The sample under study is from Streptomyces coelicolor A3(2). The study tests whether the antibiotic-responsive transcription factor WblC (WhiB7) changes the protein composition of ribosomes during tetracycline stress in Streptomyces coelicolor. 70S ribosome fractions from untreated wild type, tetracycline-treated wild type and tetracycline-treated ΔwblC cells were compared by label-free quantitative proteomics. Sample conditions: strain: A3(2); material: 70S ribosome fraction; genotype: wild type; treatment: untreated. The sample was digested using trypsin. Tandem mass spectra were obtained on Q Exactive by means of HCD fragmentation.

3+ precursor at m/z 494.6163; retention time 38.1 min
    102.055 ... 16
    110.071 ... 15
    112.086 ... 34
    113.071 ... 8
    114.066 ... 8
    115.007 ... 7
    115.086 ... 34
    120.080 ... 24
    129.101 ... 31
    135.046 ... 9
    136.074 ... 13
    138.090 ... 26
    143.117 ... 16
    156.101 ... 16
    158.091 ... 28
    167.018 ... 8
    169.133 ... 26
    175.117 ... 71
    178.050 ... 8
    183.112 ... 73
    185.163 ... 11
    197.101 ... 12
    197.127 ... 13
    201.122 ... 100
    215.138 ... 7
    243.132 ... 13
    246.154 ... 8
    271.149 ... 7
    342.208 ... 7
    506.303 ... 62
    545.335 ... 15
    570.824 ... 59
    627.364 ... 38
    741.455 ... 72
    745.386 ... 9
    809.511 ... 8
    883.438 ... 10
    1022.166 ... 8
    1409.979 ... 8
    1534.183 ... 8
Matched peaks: a1 = 102.055, R-NH3 immonium = 112.086, y1-NH3 = 158.091, int(PV-CO) = 169.133, y1 = 175.117, int(PV) = 197.127, a2 = 201.122, int(LE-CO) = 215.138, int(LE) = 243.132, y2 = 246.154, int(GGR) = 271.149, y3-NH3 = 342.208, y10 2+ = 506.303, y5 = 545.335, y11 2+ = 570.824, y12 2+ = 627.364, y7 = 741.455
Call: EVLEGGRPVSVLAR
P(correct): 0.99
Modifications: none; Molecular formula: C64H112N20O20; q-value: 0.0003; Protein's organism: Streptomyces coelicolor